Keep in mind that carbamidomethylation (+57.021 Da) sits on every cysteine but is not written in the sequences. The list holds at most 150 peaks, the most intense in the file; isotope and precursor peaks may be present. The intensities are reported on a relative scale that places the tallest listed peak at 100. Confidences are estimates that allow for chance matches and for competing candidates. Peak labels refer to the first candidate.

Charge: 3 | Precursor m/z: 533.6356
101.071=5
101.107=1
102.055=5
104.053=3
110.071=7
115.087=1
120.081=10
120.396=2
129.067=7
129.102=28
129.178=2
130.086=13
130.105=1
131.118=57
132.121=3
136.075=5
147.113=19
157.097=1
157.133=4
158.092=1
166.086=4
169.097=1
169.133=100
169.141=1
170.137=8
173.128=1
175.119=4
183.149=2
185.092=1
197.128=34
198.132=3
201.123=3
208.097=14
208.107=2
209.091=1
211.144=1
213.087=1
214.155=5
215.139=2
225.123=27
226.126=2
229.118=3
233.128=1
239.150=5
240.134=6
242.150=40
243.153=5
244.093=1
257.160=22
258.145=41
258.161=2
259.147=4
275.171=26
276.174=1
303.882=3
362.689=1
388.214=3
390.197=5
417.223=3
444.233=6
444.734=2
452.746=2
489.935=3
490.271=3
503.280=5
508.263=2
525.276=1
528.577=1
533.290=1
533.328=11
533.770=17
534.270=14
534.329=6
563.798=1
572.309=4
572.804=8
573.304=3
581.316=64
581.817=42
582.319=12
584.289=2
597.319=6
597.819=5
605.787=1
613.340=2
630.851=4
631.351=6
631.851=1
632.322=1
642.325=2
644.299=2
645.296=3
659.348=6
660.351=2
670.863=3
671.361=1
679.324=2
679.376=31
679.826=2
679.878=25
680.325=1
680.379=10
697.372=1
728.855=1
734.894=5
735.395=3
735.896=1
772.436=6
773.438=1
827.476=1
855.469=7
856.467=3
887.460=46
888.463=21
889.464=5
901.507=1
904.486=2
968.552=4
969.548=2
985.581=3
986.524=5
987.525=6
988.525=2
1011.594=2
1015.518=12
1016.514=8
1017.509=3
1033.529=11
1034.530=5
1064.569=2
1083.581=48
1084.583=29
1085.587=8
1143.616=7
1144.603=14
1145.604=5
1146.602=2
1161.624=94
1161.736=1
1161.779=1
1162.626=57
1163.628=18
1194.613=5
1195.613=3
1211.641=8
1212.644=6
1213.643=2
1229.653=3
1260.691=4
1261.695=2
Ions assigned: 147.113 [y1]; 275.171 [y2]; 390.197 [y3]; 503.280 [y4]; 632.322 [y5]; 901.507 [y7]; 1064.569 [y8]; 1161.624 [y9]; 581.316 [y9 2+]; 1260.691 [y10]; 630.851 [y10 2+]; 679.376 [y11 2+]; 242.150 [b2]; 129.102 [y1-H2O]; 130.086 [y1-NH3]; 257.160 [y2-H2O]; 258.145 [y2-NH3]; 1143.616 [y9-H2O]; 1144.603 [y9-NH3]; 572.309 [y9-H2O 2+]; 572.804 [y9-NH3 2+]; 670.863 [y11-NH3 2+]; 734.894 [y12-NH3 2+]; 225.123 [b2-NH3]; 214.155 [a2]; 169.133 [int(PV-CO)]; 197.128 [int(PV)]; 201.123 [int(LD-CO)]; 229.118 [int(LD)]; 244.093 [int(DQ)]; 417.223 [int(PYR)]; 613.340 [int(PVPYR)]; 659.348 [int(PYRLE)]; 772.436 [int(PYRLEL)]; 101.071 [Imm-Q]; 101.107 [Imm-K]; 102.055 [Imm-E]; 136.075 [Imm-Y]; 130.105 [y1-H2O M+1]; 170.137 [int(PV-CO) M+1]; 198.132 [int(PV) M+1]; 226.126 [b2-NH3 M+1]; 243.153 [b2 M+1]; 258.161 [y2-H2O M+1]; 259.147 [y2-NH3 M+1]; 276.174 [y2 M+1]; 573.304 [y9-NH3 2+ M+1]; 581.817 [y9 2+ M+1]; 582.319 [y9 2+ M+2]; 631.351 [y10 2+ M+1]; 631.851 [y10 2+ M+2]; 660.351 [int(PYRLE) M+1]; 671.361 [y11-NH3 2+ M+1]; 679.878 [y11 2+ M+1]; 680.379 [y11 2+ M+2]; 735.395 [y12-NH3 2+ M+1]; 735.896 [y12-NH3 2+ M+2]; 773.438 [int(PYRLEL) M+1]; 1145.604 [y9-NH3 M+1]; 1146.602 [y9-NH3 M+2]; 1162.626 [y9 M+1]; 1163.628 [y9 M+2]; 1261.695 [y10 M+1]
ID: IQPVPYRLELDQK [0.99]
Monoisotopic mass: 1597.8828 Da
Intensity explained: 63%
Protein: RCC1-like G exchanging factor-like protein (RCC1L, Q96I51)
Protein's organism: Homo sapiens

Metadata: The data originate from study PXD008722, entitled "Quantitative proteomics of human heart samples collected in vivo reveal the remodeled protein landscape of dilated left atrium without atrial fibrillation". Sample source (organism): Homo sapiens. Digest: trypsin. Measured on Q Exactive (HCD).